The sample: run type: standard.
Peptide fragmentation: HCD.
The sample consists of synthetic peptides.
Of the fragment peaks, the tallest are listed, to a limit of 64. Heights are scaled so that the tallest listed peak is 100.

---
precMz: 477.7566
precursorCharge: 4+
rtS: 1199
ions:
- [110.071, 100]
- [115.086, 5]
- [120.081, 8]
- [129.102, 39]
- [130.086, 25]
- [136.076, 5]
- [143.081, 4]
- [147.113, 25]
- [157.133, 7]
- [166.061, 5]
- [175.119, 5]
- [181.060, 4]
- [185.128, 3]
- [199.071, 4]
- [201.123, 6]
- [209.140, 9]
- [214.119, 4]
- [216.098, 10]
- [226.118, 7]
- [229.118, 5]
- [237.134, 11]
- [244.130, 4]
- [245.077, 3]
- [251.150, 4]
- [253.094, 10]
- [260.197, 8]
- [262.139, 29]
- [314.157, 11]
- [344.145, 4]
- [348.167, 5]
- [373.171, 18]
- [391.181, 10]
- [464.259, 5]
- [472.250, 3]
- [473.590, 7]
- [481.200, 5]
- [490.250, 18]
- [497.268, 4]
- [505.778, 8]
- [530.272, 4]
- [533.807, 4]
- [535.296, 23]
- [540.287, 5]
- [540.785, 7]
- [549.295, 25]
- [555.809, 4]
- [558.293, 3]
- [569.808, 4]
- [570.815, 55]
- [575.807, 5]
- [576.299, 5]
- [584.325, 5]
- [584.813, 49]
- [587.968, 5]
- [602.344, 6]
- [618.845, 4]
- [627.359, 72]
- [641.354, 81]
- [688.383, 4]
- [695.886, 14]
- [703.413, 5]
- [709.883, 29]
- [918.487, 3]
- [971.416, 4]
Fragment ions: 110.07: imm(H) | 129.10: y1-18 | 130.09: y1-17 | 147.11: y1 | 157.13: internal AL-28 | 185.13: internal AL | 199.07: b2-17 | 201.12: internal VE-28 | 209.14: internal HV-28 | 216.10: b2 | 229.12: internal VE | 237.13: internal HV | 244.13: y2-18 | 245.08: internal ED | 251.15: internal LH | 262.14: y2 | 314.16: y5^2+ | 344.15: internal VED | 373.17: y3-18 | 391.18: y3 | 473.59: b13^3+ | 481.20: internal HVED | 490.25: y4 | 497.27: b9-17^2+ | 505.78: b9^2+ | 530.27: b5 | 540.29: b10-18^2+ | 540.79: b10-17^2+ | 549.30: b10^2+ | 575.81: b11-18^2+ | 576.30: b11-17^2+ | 584.81: b11^2+ | 587.97: b16^3+ | 641.35: b12^2+ | 709.88: b13^2+
Best candidate: SQASRPRINSALHVEDK 99%
Molecular formula: C79H134N28O27; Precursor error: -0.0 ppm; Intensity explained: 67%